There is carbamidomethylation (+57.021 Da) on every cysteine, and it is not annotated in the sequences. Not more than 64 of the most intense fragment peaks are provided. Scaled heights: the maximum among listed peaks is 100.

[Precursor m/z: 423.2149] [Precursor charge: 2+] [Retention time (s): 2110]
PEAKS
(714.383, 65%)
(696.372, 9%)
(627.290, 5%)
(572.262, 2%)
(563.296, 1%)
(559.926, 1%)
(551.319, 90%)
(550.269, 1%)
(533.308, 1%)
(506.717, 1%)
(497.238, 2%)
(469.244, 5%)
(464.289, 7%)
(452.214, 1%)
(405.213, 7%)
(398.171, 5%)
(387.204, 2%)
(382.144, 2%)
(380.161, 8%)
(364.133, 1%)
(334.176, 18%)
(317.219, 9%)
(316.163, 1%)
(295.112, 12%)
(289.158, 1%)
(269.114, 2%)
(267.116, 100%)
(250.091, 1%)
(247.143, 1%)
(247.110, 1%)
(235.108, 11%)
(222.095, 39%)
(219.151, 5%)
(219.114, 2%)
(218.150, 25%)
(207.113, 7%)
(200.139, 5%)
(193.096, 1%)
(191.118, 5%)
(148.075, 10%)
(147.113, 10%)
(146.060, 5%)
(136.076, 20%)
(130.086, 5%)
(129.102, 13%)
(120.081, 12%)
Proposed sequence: MYSFVAK
How sure: 99%
Mods: none
Theoretical neutral mass: 844.4153 Da
Bonds covered: 6 of 6
From protein: Rho GTPase-activating protein 44 (ARHGAP44, Q17R89)
Residues: 201-207
Protein's organism: Homo sapiens
Residues whose order the peaks leave open: none
Matched peaks: 267.12: a2 | 551.32: y5 | 714.38: y6 | 218.15: y2 | 136.08: Imm-Y | 334.18: internal-SFV | 129.10: y1-18 | 295.11: b2 | 120.08: Imm-F | 235.11: internal-SF | 147.11: y1 | 317.22: y3 | 696.37: y6-18 | 380.16: internal-YSF-18 | 464.29: y4 | 405.21: internal-SFVA | 207.11: internal-SF-28 | 219.15: internal-FV-28 | 200.14: y2-18 | 398.17: internal-YSF | 130.09: y1-17 | 382.14: b3 | 497.24: internal-YSFV | 316.16: internal-SFV-18 | 533.31: y5-18 | 247.14: internal-FV | 364.13: b3-18

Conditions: The sample comes from Homo sapiens. The fragments were produced by HCD.